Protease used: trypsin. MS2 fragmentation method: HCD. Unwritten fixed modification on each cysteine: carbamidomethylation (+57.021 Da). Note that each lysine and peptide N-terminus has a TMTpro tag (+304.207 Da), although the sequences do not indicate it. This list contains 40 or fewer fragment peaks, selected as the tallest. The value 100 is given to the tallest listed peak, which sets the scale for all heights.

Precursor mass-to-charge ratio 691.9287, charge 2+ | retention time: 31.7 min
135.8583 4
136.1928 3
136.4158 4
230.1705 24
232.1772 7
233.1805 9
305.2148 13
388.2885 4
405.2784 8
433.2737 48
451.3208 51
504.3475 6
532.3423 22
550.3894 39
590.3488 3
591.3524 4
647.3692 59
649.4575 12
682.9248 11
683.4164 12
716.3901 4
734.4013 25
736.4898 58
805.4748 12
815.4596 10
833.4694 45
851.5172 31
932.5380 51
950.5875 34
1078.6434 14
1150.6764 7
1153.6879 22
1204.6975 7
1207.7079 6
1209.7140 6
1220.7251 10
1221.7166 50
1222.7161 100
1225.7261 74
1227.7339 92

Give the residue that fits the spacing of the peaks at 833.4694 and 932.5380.
Observed 99.0686, residue mass 99.0684, matched to valine (V).

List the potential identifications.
{"QVDSVVK": "very high, 99%"}

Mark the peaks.
305.2148 → tag ion
405.2784 → a1
433.2737 → b1
451.3208 → y1
504.3475 → a2
532.3423 → b2
550.3894 → y2
647.3692 → b3
649.4575 → y3
682.9248 → p-H2O²⁺
683.4164 → p-NH3²⁺
716.3901 → b4-H2O
734.4013 → b4
736.4898 → y4
805.4748 → a5
815.4596 → b5-H2O
833.4694 → b5
851.5172 → y5
932.5380 → b6
950.5875 → y6

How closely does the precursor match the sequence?
m/z (calc) = 691.9286; error = +0.2 ppm.

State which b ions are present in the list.
b1, b2, b3, b4, b5 and b6.